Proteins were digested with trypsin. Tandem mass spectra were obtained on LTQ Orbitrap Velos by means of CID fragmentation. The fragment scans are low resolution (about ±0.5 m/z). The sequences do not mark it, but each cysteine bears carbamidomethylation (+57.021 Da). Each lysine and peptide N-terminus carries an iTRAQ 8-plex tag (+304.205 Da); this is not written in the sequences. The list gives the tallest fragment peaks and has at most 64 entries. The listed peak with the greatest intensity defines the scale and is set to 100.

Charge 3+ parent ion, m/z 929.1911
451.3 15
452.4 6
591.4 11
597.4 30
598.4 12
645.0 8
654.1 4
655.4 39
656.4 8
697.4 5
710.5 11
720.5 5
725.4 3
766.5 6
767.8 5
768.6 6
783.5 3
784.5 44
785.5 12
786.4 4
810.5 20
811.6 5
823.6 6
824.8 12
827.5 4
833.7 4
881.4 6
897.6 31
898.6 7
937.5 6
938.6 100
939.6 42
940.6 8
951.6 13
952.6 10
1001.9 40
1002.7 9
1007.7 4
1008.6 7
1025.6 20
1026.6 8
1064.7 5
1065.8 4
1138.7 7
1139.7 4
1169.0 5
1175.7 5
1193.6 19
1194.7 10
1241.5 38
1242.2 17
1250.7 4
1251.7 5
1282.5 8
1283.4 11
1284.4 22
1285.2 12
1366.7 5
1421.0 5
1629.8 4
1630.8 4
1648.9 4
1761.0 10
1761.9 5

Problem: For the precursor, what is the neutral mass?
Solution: Evaluating 3 × (m/z − 1.00728) gives 2784.551 Da.

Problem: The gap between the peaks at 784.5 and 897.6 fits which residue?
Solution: Between the peaks lies a gap of 113.1, matching leucine or isoleucine (L/I), for which the residue mass is 113.1.

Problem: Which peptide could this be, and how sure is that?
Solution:
- FSSALQPGTLLDLLQIEGM(ox)K - 99%

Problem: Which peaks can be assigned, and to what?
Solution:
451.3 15 y1
452.4 6 unassigned
591.4 11 unassigned
597.4 30 b9 2+
598.4 12 unassigned
645.0 8 b10-H2O 2+
654.1 4 b10 2+
655.4 39 y3
656.4 8 y3 iso1
697.4 5 b4
710.5 11 b11 2+
720.5 5 unassigned
725.4 3 unassigned
766.5 6 y4-H2O
767.8 5 unassigned
768.6 6 unassigned
783.5 3 unassigned
784.5 44 y4
785.5 12 y4 iso1
786.4 4 unassigned
810.5 20 b5
811.6 5 b5 iso1
823.6 6 unassigned
824.8 12 b13 2+
827.5 4 unassigned
833.7 4 unassigned
881.4 6 unassigned
897.6 31 y5
898.6 7 y5 iso1
937.5 6 unassigned
938.6 100 b6
939.6 42 b6 iso1
940.6 8 unassigned
951.6 13 unassigned
952.6 10 unassigned
1001.9 40 b16 2+
1002.7 9 unassigned
1007.7 4 unassigned
1008.6 7 y6-NH3
1025.6 20 y6
1026.6 8 y6 iso1
1064.7 5 unassigned
1065.8 4 unassigned
1138.7 7 y7
1139.7 4 y7 iso1
1169.0 5 unassigned
1175.7 5 b9-H2O
1193.6 19 b9
1194.7 10 b9 iso1
1241.5 38 unassigned
1242.2 17 unassigned
1250.7 4 unassigned
1251.7 5 y8
1282.5 8 unassigned
1283.4 11 unassigned
1284.4 22 unassigned
1285.2 12 unassigned
1366.7 5 y9
1421.0 5 unassigned
1629.8 4 unassigned
1630.8 4 unassigned
1648.9 4 unassigned
1761.0 10 b14
1761.9 5 b14 iso1

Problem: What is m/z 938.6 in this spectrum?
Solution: The peak at m/z 938.6 belongs to b6, i.e. the first 6 residues (FSSALQ), charge 1+.

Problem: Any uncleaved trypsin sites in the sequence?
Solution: None were missed.

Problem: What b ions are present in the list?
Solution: b4, b5, b6, b9, b10, b11, b13, b14 and b16.

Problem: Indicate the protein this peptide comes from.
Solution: Vacuolar protein sorting 37C (Yeast) (Predicted) (Vps37c, M0R461, Rattus norvegicus), residues 91 to 110.